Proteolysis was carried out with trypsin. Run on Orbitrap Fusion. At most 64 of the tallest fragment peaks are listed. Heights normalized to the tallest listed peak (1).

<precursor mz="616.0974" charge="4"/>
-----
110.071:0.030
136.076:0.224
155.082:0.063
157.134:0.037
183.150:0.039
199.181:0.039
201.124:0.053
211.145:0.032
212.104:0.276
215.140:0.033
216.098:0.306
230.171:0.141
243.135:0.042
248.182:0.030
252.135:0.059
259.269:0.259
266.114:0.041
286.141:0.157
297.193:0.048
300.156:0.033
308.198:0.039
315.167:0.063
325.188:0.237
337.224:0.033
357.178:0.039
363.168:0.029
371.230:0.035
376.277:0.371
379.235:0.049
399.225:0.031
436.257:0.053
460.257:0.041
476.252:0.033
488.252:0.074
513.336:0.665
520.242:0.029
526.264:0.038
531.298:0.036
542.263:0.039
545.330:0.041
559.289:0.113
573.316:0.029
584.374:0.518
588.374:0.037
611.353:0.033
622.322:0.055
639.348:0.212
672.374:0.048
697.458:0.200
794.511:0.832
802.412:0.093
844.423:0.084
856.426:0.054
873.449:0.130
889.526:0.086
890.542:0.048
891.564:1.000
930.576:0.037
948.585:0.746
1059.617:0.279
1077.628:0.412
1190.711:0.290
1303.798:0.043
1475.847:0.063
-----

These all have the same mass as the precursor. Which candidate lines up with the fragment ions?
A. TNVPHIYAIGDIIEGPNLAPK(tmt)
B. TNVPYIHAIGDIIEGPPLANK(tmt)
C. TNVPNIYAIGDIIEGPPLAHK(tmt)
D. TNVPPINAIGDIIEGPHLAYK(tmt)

Answer: C
Matched b and y ions: 3 for A, 3 for B, 17 for C and 3 for D.

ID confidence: 0.99
Assigned peaks:
376.277  y1
513.336  y2
584.374  y3
697.458  y4
794.511  y5
891.564  y6
948.585  y7
1077.628  y8
1190.711  y9
1303.798  y10
1475.847  y12
216.098  b2
315.167  b3
526.264  b5
639.348  b6
802.412  b7
873.449  b8
1059.617  y8-18
622.322  b6-17
856.426  b8-17
611.353  a6
155.082  int(GP)
183.150  int(PL-28)
211.145  int(PL)
212.104  int(PN)
215.140  int(IE-28)
243.135  int(IE)
252.135  int(GPP)
286.141  int(IGD)
300.156  int(IEG)
308.198  int(PPL)
325.188  int(PNI)
357.178  int(AIGD)
379.235  int(PPLA)
399.225  int(IGDI)
488.252  int(PNIY)
559.289  int(PNIYA)
672.374  int(PNIYAI)
110.071  H immonium
136.076  Y immonium
230.171  tag ion